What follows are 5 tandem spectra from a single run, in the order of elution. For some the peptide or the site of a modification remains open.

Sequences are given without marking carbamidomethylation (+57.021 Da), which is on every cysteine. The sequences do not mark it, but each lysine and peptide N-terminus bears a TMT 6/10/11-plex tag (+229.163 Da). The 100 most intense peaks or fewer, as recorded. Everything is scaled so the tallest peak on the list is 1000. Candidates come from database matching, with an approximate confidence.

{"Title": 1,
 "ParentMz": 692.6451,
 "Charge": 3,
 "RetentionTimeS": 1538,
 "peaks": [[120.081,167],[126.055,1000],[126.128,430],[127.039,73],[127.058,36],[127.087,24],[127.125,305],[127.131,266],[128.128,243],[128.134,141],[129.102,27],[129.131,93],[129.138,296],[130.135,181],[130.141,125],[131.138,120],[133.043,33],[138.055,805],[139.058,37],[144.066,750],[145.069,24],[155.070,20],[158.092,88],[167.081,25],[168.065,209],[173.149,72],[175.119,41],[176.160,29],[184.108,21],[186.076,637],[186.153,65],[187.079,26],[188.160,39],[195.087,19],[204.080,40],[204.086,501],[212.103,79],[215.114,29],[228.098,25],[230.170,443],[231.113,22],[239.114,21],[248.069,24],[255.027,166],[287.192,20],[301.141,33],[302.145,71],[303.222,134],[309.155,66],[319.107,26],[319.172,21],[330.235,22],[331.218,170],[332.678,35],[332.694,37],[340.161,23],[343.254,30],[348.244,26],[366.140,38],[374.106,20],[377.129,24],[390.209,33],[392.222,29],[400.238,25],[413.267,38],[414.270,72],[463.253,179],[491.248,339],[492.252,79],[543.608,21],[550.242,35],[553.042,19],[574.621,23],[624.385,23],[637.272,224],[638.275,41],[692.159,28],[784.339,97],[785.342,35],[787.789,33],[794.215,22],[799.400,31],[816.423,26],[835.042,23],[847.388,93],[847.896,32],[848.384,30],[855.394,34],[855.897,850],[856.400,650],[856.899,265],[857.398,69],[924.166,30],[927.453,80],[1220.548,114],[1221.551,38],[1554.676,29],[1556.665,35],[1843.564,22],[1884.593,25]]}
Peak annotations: {"120.08": "Imm-F", "126.13": "reporter", "127.13": "reporter", "127.13": "reporter", "128.13": "reporter", "128.13": "reporter", "129.13": "reporter", "129.14": "reporter", "130.14": "reporter", "130.14": "reporter", "131.14": "reporter", "133.04": "Imm-C(cam)", "138.06": "ox HexNAc fragment", "139.06": "ox HexNAc fragment M+1", "144.07": "ox HexNAc fragment", "145.07": "ox HexNAc fragment M+1", "158.09": "y1-NH3", "168.07": "ox HexNAc-2H2O", "175.12": "y1", "184.11": "int(PN-CO)", "186.08": "ox HexNAc-H2O", "187.08": "ox HexNAc-H2O M+1", "204.09": "ox HexNAc", "212.10": "int(PN)", "215.11": "y2-NH3", "230.17": "whole tag", "248.07": "int(SC)", "302.15": "y3-NH3", "303.22": "a1", "309.16": "int(PPN)", "319.11": "int(SCA)", "319.17": "y3", "331.22": "b1", "340.16": "int(PNQ)", "366.14": "ox HexHexNAc", "390.21": "y4", "463.25": "a2", "491.25": "b2", "492.25": "b2 M+1", "550.24": "y5", "637.27": "y6", "638.28": "y6 M+1", "784.34": "y7", "785.34": "y7 M+1", "799.40": "b5", "855.90": "Y0(2+)", "856.40": "Y0(2+) M+1", "856.90": "Y0(2+) M+2", "857.40": "Y0(2+) M+3", "927.45": "b6", "1220.55": "y11", "1221.55": "y11 M+1"}
Best candidate: TCPPNQFSCASGR with O-linked sugar of composition HexNAc1Hex1 (+365.132 Da); the site is not settled, very likely
Observed mass: 2074.913 Da

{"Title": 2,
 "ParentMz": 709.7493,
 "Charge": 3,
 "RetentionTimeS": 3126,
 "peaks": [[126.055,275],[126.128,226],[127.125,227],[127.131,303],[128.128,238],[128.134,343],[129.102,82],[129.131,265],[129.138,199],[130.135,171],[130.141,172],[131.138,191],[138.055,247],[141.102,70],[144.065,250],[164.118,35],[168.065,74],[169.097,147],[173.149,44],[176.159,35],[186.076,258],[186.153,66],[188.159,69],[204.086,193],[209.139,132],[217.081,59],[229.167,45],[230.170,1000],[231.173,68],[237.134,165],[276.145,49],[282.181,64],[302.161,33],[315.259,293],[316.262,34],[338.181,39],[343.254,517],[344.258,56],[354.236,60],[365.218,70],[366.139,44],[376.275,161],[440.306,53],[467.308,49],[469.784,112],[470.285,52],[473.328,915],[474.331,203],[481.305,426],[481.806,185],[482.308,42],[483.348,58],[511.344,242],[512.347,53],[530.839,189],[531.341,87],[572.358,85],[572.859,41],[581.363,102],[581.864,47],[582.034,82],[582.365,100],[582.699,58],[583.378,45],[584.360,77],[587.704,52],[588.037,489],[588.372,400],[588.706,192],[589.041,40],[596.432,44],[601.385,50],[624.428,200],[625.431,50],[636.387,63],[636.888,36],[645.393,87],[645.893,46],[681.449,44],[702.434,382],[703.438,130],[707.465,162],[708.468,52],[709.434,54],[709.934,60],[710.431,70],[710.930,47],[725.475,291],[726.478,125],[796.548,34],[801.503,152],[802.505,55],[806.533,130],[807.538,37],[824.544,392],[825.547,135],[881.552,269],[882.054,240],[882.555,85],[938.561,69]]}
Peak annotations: {"126.13": "reporter", "127.13": "reporter", "127.13": "reporter", "128.13": "reporter", "128.13": "reporter", "129.13": "reporter", "129.14": "reporter", "130.14": "reporter", "130.14": "reporter", "131.14": "reporter", "138.06": "ox HexNAc fragment", "141.10": "int(PA-CO)", "144.07": "ox HexNAc fragment", "168.07": "ox HexNAc-2H2O", "169.10": "int(PA)", "186.08": "ox HexNAc-H2O", "204.09": "ox HexNAc", "209.14": "int(VH-CO)", "230.17": "whole tag", "231.17": "whole tag M+1", "237.13": "int(VH)", "282.18": "int(PAL)", "315.26": "a1", "316.26": "a1 M+1", "338.18": "int(TVH)", "343.25": "b1", "344.26": "b1 M+1", "366.14": "ox HexHexNAc", "376.28": "y1", "440.31": "b2", "469.78": "y6(2+)", "470.29": "y6(2+) M+1", "473.33": "y2", "474.33": "y2 M+1", "481.31": "b7(2+)", "481.81": "b7(2+) M+1", "482.31": "b7(2+) M+2", "483.35": "a3", "511.34": "b3", "512.35": "b3 M+1", "530.84": "b8(2+)", "531.34": "b8(2+) M+1", "572.36": "b9-H2O(2+)", "572.86": "b9-H2O(2+) M+1", "581.36": "b9(2+)", "581.86": "b9(2+) M+1", "583.38": "y3-H2O", "584.36": "y3-NH3", "588.04": "Y0(3+)", "588.37": "Y0(3+) M+1", "588.71": "Y0(3+) M+2", "589.04": "Y0(3+) M+3", "596.43": "a4", "601.39": "y3", "624.43": "b4", "625.43": "b4 M+1", "636.39": "b10-H2O(2+)", "636.89": "b10-H2O(2+) M+1", "645.39": "b10(2+)", "645.89": "b10(2+) M+1", "702.43": "y4", "703.44": "y4 M+1", "707.47": "b5-H2O", "708.47": "b5-H2O M+1", "725.48": "b5", "726.48": "b5 M+1", "796.55": "a6", "801.50": "y5", "802.51": "y5 M+1", "806.53": "b6-H2O", "807.54": "b6-H2O M+1", "824.54": "b6", "825.55": "b6 M+1", "881.55": "Y0(2+)", "882.05": "Y0(2+) M+1", "882.56": "Y0(2+) M+2", "938.56": "y6"}
Best candidate: LPALTVHVTQPK with O-linked sugar of composition HexNAc1Hex1 (+365.132 Da); the site is not settled, very likely
Observed mass: 2126.226 Da

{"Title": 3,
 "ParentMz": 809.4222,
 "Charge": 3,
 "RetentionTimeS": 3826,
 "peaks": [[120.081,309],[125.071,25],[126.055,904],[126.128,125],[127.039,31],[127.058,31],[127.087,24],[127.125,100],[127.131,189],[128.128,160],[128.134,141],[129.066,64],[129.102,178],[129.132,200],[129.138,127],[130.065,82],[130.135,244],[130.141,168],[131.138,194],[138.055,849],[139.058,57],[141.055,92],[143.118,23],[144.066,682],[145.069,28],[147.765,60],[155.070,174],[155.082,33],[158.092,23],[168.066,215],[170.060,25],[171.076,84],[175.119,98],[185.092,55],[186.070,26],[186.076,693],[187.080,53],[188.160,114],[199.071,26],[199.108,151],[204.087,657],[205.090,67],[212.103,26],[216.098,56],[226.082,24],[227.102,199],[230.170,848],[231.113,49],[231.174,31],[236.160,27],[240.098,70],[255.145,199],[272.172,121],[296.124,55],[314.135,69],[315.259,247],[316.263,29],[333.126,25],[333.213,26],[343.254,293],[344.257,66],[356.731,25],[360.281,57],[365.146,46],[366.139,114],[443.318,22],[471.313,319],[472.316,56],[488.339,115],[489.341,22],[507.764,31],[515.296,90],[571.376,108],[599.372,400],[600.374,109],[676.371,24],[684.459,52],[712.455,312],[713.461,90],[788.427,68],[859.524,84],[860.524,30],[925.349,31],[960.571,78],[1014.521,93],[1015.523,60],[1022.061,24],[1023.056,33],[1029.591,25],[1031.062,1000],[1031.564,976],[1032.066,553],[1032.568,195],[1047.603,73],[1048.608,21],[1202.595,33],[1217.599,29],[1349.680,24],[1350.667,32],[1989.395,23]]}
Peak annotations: {"120.08": "Imm-F", "126.13": "reporter", "127.13": "reporter", "127.13": "reporter", "128.13": "reporter", "128.13": "reporter", "129.13": "reporter", "129.14": "reporter", "130.14": "reporter", "130.14": "reporter", "131.14": "reporter", "138.06": "ox HexNAc fragment", "139.06": "ox HexNAc fragment M+1", "144.07": "ox HexNAc fragment", "145.07": "ox HexNAc fragment M+1", "158.09": "y1-NH3", "168.07": "ox HexNAc-2H2O", "175.12": "y1", "185.09": "int(SP)", "186.08": "ox HexNAc-H2O", "187.08": "ox HexNAc-H2O M+1", "199.11": "int(PE-CO)", "204.09": "ox HexNAc", "205.09": "ox HexNAc M+1", "227.10": "int(PE)", "230.17": "whole tag", "231.17": "whole tag M+1", "255.15": "y2-NH3", "272.17": "y2", "296.12": "int(SPE-H2O)", "314.14": "int(SPE)", "315.26": "a1", "316.26": "a1 M+1", "343.25": "b1", "344.26": "b1 M+1", "366.14": "ox HexHexNAc", "443.32": "a2", "471.31": "b2", "472.32": "b2 M+1", "507.76": "y10(2+)", "515.30": "y5", "571.38": "a3", "599.37": "b3", "600.37": "b3 M+1", "684.46": "a4", "712.46": "b4", "713.46": "b4 M+1", "788.43": "y8", "859.52": "b5", "860.52": "b5 M+1", "960.57": "b6", "1014.52": "y10", "1015.52": "y10 M+1", "1029.59": "b7-H2O", "1031.06": "Y0(2+)", "1031.56": "Y0(2+) M+1", "1032.07": "Y0(2+) M+2", "1032.57": "Y0(2+) M+3", "1047.60": "b7", "1048.61": "b7 M+1", "1202.60": "y12", "1349.68": "y13"}
Best candidate: IQQLFTSPESSVTAAPR + O-linked sugar of composition HexNAc1Hex1 (+365.132 Da) (site open), very likely
Observed mass: 2425.245 Da

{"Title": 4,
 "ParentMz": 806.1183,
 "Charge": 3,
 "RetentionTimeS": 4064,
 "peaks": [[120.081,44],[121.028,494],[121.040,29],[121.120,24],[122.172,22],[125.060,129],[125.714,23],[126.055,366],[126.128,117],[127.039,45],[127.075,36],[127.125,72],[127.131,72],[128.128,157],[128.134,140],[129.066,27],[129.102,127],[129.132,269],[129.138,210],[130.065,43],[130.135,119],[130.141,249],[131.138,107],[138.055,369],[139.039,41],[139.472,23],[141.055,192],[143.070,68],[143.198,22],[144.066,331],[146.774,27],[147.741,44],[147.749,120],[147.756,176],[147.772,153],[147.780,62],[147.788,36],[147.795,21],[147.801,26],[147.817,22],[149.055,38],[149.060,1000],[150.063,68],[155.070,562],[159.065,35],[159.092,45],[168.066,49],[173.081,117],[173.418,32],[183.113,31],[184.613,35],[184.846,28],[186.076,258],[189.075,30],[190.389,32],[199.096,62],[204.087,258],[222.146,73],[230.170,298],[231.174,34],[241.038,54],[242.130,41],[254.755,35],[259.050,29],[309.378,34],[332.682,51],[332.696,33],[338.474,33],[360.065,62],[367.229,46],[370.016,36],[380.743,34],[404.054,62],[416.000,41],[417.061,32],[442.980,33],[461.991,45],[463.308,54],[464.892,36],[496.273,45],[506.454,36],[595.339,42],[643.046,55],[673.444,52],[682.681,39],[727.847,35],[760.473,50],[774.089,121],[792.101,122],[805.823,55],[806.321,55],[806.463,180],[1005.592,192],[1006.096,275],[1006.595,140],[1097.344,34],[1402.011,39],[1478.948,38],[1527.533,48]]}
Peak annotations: {"126.13": "reporter", "127.13": "reporter", "127.13": "reporter", "128.13": "reporter", "128.13": "reporter", "129.13": "reporter", "129.14": "reporter", "130.14": "reporter", "130.14": "reporter", "131.14": "reporter", "138.06": "ox HexNAc fragment", "144.07": "ox HexNAc fragment", "159.09": "Imm-W", "168.07": "ox HexNAc-2H2O", "186.08": "ox HexNAc-H2O", "204.09": "ox HexNAc", "230.17": "whole tag", "231.17": "whole tag M+1", "367.23": "b1", "380.74": "y5(2+)", "463.31": "y2", "496.27": "b2", "595.34": "b3", "673.44": "y4", "760.47": "y5", "1005.59": "Y0(2+)", "1006.10": "Y0(2+) M+1", "1006.60": "Y0(2+) M+2"}
Best candidate: HEVTGWVLVSPLSK with O-linked sugar of composition HexNAc2 (+406.159 Da) (unlocalised), very likely
Observed mass: 2415.333 Da

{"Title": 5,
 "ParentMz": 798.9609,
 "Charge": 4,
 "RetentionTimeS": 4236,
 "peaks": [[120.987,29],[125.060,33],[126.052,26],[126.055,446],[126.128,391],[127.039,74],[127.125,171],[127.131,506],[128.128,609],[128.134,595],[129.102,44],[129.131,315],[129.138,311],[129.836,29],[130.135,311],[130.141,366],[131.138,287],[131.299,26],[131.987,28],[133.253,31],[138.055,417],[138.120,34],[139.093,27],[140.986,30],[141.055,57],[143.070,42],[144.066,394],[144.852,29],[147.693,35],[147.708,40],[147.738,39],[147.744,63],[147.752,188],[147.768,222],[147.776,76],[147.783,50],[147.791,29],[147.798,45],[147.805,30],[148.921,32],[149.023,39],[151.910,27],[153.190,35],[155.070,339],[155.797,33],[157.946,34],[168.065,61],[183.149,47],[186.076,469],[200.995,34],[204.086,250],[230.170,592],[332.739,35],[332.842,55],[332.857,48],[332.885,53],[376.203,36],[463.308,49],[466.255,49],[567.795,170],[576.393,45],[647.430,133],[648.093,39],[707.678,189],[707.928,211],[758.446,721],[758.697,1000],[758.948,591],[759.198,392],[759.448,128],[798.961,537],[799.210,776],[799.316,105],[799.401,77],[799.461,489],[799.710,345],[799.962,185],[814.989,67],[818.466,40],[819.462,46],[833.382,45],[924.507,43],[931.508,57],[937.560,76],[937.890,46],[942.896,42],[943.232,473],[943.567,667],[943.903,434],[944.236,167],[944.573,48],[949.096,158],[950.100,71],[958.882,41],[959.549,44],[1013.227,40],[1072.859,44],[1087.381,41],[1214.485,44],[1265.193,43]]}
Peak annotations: no assignments
Best candidate: no confident match
Observed mass: 3191.814 Da

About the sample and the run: Organism(s): Homo sapiens. The study asks which biological pathways depend on each of the three main O-glycan initiating enzymes (GalNAc-T1, T2, T3) in keratinocytes. Isogenic HaCaT knockout lines were compared with wild type using transcriptomics, phosphoproteomics and differential O-glycoproteomics. These runs are high pH fractions of one TMT10plex-labelled mix of wild type and knockout clones, enriched for O-glycopeptides by Jacalin lectin. Reduction, alkylation, tryptic digestion, neuraminidase desialylation, TMT10plex labelling of wild type and GALNT1/2/3 knockout clones, Jacalin lectin weak affinity enrichment, high pH fractionation; nanoLC on Orbitrap Fusion with HCD/ETD fragmentation. Sample details: run type: fraction series; strain: HaCaT; material: keratinocyte cell line; extract: Jacalin lectin enriched desialylated O-glycopeptides; method: TMT10plex, Orbitrap Fusion, HCD/ETD; mixed conditions: wild type, GALNT1 knockout, GALNT2 knockout, GALNT3 knockout (three clones each); fraction: high pH fraction 7. The protein sample was treated with trypsin for digestion.